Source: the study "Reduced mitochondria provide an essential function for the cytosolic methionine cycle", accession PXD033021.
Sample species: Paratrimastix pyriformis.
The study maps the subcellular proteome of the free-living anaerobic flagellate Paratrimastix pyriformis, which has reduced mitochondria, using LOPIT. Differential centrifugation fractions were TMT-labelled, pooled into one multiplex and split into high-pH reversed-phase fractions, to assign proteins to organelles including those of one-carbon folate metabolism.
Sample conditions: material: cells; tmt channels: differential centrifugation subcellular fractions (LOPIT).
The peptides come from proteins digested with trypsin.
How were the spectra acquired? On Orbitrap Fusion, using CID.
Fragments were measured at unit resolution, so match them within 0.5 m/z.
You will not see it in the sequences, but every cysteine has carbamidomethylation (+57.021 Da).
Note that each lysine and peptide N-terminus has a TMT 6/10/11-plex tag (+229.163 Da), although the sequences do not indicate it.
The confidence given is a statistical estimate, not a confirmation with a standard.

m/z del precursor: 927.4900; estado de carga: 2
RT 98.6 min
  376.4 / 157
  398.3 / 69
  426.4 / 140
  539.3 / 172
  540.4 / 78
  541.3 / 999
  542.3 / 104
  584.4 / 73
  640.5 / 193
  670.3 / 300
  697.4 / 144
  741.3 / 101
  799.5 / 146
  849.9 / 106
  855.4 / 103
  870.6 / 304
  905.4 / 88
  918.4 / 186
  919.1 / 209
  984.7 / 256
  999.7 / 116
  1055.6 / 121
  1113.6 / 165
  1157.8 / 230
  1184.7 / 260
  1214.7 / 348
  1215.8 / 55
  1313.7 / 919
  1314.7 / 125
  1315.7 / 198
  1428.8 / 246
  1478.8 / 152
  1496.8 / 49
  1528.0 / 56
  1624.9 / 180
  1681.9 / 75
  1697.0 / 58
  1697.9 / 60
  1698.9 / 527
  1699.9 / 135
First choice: PVDVTNEAEMYK (confident)
Modifications: only the fixed ones
Elemental formula: C76[13C]8H134N16[15N]2O26S
Theoretical neutral mass: 1852.9646 Da
Mass error: +0.4 ppm
Bond coverage: 10 of 11
Protein match: T-complex protein 1 subunit gamma (PAPYR_254, A0ABQ8UV95)
Residues: 145-156
Neutral mass: 1852.965 Da
Residues whose order the peaks leave open: P1-V2
Marked peaks:
y(1): 376.4
a(2): 398.3
b(2): 426.4
y(2): 539.3
y(2) isotope: 540.4
b(3): 541.3
b(3) isotope: 542.3
b(4): 640.5
y(3): 670.3
b(5): 741.3
y(4): 799.5
b(6): 855.4
y(5): 870.6
p-H2O²⁺: 918.4
b(7): 984.7
y(6): 999.7
b(8): 1055.6
y(7): 1113.6
b(9): 1184.7
y(8): 1214.7
y(8) isotope: 1215.8
y(9): 1313.7
y(9) isotope: 1314.7
b(10): 1315.7
y(10): 1428.8
b(11): 1478.8